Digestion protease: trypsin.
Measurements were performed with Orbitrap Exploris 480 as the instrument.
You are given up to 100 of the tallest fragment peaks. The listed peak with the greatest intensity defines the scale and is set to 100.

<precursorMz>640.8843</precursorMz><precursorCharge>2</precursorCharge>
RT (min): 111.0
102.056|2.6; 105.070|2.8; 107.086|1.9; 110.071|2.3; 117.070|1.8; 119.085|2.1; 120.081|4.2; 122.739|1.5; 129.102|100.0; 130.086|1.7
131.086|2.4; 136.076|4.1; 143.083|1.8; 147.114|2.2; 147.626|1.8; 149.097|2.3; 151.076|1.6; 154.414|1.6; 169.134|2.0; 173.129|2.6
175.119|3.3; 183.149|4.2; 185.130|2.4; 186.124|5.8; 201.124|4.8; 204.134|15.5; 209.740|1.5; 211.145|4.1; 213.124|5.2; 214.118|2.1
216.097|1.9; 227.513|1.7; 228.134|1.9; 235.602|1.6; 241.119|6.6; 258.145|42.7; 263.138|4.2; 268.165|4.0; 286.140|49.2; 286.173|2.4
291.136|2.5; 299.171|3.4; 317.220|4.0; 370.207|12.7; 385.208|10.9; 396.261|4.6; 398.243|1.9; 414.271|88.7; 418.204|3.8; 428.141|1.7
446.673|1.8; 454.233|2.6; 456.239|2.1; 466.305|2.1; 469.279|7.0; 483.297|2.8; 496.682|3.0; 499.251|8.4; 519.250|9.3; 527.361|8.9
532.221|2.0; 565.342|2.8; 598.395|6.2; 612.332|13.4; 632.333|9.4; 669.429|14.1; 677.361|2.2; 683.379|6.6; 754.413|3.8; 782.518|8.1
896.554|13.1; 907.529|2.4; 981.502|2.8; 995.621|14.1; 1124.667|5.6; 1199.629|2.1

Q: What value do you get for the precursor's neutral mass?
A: From (m/z − 1.00728) × 2 we get 1279.754 Da.

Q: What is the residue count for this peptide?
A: A total of 12 residues.

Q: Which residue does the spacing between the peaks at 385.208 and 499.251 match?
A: Subtraction gives 114.043, which matches the residue mass of asparagine (N) (114.043).

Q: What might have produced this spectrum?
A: (cam)-VEVNLAAIPLGK
Match confidence: strong, 90%

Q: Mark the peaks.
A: 102.056 = imm(E), 129.102 = a_1, 130.086 = y_1-NH3, 143.083 = internal-AA, 147.114 = y_1, 183.149 = internal-IP-CO, 185.130 = internal-LA, 186.124 = y_2-H2O, 204.134 = y_2, 211.145 = internal-IP, 214.118 = internal-VN, 228.134 = internal-NL, 258.145 = a_2, 268.165 = internal-PLG, 286.140 = b_2, 299.171 = internal-NLA, 317.220 = y_3, 370.207 = internal-NLAA, 385.208 = b_3, 396.261 = y_4-H2O, 398.243 = internal-VNLA, 414.271 = y_4, 499.251 = b_4, 527.361 = y_5, 598.395 = y_6, 612.332 = b_5, 669.429 = y_7, 683.379 = b_6, 754.413 = b_7, 782.518 = y_8, 896.554 = y_9, 995.621 = y_10, 1124.667 = y_11

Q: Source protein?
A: Cytochrome b-c1 complex subunit Rieske, mitochondrial (RIP1, P08067), residues 94 to 105.

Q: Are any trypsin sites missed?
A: There are none.